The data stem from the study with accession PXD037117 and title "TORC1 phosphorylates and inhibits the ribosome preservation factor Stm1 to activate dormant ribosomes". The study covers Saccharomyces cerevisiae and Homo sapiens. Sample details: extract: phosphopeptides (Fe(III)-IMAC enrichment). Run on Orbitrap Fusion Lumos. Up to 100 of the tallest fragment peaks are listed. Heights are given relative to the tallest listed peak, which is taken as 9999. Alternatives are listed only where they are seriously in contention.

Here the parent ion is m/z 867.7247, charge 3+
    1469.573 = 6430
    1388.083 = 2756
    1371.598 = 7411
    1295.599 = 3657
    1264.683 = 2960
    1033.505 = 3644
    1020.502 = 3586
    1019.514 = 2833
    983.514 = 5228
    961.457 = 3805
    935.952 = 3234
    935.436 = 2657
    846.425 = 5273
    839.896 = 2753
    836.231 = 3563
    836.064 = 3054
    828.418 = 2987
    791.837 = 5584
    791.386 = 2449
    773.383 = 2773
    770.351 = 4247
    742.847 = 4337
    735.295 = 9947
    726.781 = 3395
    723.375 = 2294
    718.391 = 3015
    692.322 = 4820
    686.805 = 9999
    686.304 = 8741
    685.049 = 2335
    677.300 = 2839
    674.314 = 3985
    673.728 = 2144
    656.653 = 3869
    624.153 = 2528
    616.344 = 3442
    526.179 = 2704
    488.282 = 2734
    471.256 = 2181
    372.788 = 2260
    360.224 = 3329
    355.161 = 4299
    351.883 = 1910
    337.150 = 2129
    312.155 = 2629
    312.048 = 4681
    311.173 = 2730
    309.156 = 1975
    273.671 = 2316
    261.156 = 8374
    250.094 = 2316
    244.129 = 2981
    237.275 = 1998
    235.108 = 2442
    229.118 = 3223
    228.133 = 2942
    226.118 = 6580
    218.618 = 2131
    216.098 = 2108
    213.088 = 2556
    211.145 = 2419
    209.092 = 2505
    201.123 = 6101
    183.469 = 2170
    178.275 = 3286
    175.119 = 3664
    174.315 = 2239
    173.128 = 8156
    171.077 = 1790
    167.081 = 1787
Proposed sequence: SIFSQEVVELPDS(+79.97)EDETQQVNK
Match probability: 0.99
Mods: phosphorylation on S13
Molecular formula: C107H170N27O46P
Precursor neutral mass: 2600.152 Da
Order taken from the database: S1-I2, F3-E6, V8-E9, P11-E14, E16-T17, N21-K22
Annotation: 686.81 [y12-H3PO4 2+ isotope]; 735.30 [y12 2+]; 686.30 [y12-H3PO4 2+]; 261.16 [y2]; 173.13 [a2]; 1371.60 [y12-H3PO4]; 1469.57 [y12]; 201.12 [b2]; 791.84 [y13 2+]; 846.43 [y7]; 692.32 [b6]; 742.85 [y13-H3PO4 2+]; 674.31 [b6-H2O]; 961.46 [y8]; 1020.50 [b9 isotope]; 616.34 [y5]; 726.78 [y12-NH3 2+]; 360.22 [y3]; 229.12 [int EV]; 828.42 [y7-H2O]; 244.13 [y2-NH3]; 228.13 [int QV]; 1019.51 [b9]; 773.38 [b7-H2O]; 488.28 [y4]; 213.09 [int PD]; 624.15 [int PDS(+79.97)ED]; 791.39 [b7]; 235.11 [int FS]; 211.15 [int LP]; 471.26 [y4-NH3]; 216.10 [int SQ]